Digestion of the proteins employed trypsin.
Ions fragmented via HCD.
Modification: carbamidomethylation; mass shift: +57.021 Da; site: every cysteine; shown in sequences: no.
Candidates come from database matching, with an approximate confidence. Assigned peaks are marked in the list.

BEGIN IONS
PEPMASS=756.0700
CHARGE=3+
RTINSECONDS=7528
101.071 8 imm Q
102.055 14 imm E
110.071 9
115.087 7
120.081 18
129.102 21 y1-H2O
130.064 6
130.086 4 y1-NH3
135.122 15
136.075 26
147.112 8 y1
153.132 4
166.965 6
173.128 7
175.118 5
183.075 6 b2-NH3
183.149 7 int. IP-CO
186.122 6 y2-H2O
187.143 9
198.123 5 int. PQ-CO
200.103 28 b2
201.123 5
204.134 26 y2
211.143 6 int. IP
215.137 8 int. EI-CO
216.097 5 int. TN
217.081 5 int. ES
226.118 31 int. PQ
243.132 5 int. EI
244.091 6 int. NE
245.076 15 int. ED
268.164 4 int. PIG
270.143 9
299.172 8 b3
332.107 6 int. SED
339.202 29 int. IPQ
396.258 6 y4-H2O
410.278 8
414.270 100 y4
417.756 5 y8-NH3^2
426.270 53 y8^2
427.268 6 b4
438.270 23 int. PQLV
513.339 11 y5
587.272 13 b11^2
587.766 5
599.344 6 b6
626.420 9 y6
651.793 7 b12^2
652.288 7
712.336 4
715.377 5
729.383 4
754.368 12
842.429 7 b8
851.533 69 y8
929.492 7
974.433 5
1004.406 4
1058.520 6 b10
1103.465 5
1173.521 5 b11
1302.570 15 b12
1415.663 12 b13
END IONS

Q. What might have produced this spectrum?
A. AQVKATNESEDEIPQLVPIGK
Probability correct: 0.99

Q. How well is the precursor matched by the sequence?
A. The calculated value is m/z 756.0690, and the resulting error is +1.3 ppm.

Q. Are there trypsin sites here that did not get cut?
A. Total missed: 1 (after K4).

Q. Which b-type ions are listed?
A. b2, b3, b4, b6, b8, b10, b11, b12 and b13.

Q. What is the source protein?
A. Ribosomal L1 domain-containing protein 1 (RSL1D1, O76021), residues 353 to 373.